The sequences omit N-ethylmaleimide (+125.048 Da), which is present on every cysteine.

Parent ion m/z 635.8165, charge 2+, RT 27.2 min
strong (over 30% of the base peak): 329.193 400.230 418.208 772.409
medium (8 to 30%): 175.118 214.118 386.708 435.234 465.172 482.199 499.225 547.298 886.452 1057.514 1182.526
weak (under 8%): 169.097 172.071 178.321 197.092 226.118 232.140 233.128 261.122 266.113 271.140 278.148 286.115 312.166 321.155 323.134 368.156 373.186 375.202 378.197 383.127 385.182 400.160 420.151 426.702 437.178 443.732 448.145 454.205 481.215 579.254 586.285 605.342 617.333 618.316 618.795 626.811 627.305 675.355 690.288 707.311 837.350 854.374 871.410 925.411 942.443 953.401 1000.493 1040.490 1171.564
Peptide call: VNGNNPQFAPGR
Probability: 99%
Lower-ranked matches: none
PTMs: none; Calculated mass: 1269.6214 Da; Precursor error: -2.3 ppm; Cleavages seen: 11 of 11; Order not fixed by the main ion series: none
Assignments: 772.409 y7; 329.193 y3; 400.230 y4; 1057.514 y10; 175.118 y1; 547.298 y5; 886.452 y8; 386.708 y7^2; 482.199 b5-NH3; 499.225 b5; 214.118 b2; 675.355 y6; 1000.493 y9; 627.305 p-NH3^2; 626.811 p-H2O^2; 942.443 b9; 454.205 int. NNPQ; 925.411 b9-NH3; 226.118 int. PQ; 854.374 b8-NH3; 707.311 b7-NH3; 271.140 b3; 169.097 int. AP; 368.156 b4-NH3; 286.115 int. NGN; 385.182 b4; 197.092 b2-NH3; 232.140 y2; 400.160 int. NGNN; 172.071 int. NG; 579.254 b6-NH3; 586.285 y11^2; 312.166 y3-NH3; 378.197 y7-NH3^2; 373.186 int. PQF; 1040.490 y10-NH3; 443.732 y8^2; 871.410 b8; 1171.564 y11; 481.215 b5-H2O

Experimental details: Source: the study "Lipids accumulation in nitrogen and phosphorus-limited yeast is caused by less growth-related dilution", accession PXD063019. The study's record names Yarrowia lipolytica and Rhodotorula toruloides. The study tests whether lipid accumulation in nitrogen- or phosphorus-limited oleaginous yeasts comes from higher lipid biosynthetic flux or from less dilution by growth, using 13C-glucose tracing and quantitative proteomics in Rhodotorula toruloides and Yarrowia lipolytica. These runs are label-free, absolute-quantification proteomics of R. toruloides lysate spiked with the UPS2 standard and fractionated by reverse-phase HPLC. The sample: strain: IFO0880; material: cells; method: label-free data-dependent acquisition, Orbitrap Fusion Lumos. Digested with trypsin. Fragmentation was carried out by HCD.